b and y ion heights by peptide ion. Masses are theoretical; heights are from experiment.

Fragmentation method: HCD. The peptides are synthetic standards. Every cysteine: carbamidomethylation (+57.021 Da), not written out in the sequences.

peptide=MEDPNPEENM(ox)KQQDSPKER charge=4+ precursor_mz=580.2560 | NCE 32
175.119,7 (y1) | 261.090,28 (b2) | 265.158,5 (y4^2+) | 304.162,2 (y2) | 308.674,10 (y5^2+)
376.117,22 (b3) | 494.246,3 (y8^2+) | 529.309,7 (y4) | 545.586,2 (y13^3+) | 558.294,5 (y9^2+)
577.937,51 (y14^3+) | 587.213,5 (b5) | 615.951,13 (y15^3+) | 616.341,10 (y5) | 648.302,45 (y16^3+)
686.645,13 (y17^3+) | 688.833,11 (y11^2+) | 729.659,3 (y18^3+) | 731.368,6 (y6) | 753.354,12 (y12^2+)
817.876,7 (y13^2+) | 859.427,9 (y7) | 866.402,100 (y14^2+) | 923.423,11 (y15^2+) | 971.950,4 (y16^2+)
987.485,5 (y8)

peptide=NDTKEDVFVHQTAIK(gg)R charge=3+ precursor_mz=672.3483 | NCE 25
175.119,8 (y1) | 230.077,19 (b2) | 331.125,11 (b3) | 417.257,7 (y2) | 484.275,74 (y7^2+)
530.341,11 (y3) | 533.809,15 (y8^2+) | 588.262,4 (b5) | 593.280,40 (b10^2+) | 601.378,19 (y4)
607.344,14 (y9^2+) | 656.878,37 (y10^2+) | 702.426,71 (y5) | 703.289,16 (b6) | 707.833,14 (b12^2+)
714.391,30 (y11^2+) | 743.352,9 (b13^2+) | 778.913,100 (y12^2+) | 802.358,13 (b7) | 830.484,63 (y6)
842.960,47 (y13^2+) | 893.484,40 (y14^2+) | 920.963,8 (b15^2+) | 949.426,17 (b8) | 967.543,24 (y7)
1048.495,36 (b9)

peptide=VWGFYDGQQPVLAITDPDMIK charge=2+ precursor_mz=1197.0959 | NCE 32
147.113,3 (y1) | 260.197,5 (y2) | 286.155,20 (b2) | 343.176,25 (b3) | 391.237,7 (y3)
490.245,7 (b4) | 603.317,100 (y5) | 653.308,5 (b5) | 718.344,12 (y6) | 768.335,5 (b6)
819.392,24 (y7) | 825.357,2 (b7) | 932.476,17 (y8) | 953.415,6 (b8) | 1003.513,24 (y9)
1081.474,8 (b9) | 1116.597,15 (y10) | 1215.665,3 (y11) | 1277.595,1 (b11) | 1312.718,59 (y12)
1440.777,4 (y13) | 1625.857,6 (y15) | 1740.884,5 (y16) | 1903.947,3 (y17)

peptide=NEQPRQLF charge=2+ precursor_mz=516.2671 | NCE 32
166.086,13 (y1) | 244.093,21 (b2) | 279.170,2 (y2) | 330.695,3 (y5^2+) | 372.151,10 (b3)
377.186,2 (b6^2+) | 563.330,5 (y4) | 625.305,3 (b5) | 660.383,100 (y5) | 753.364,12 (b6)
788.441,37 (y6) | 866.448,6 (b7) | 917.484,5 (y7)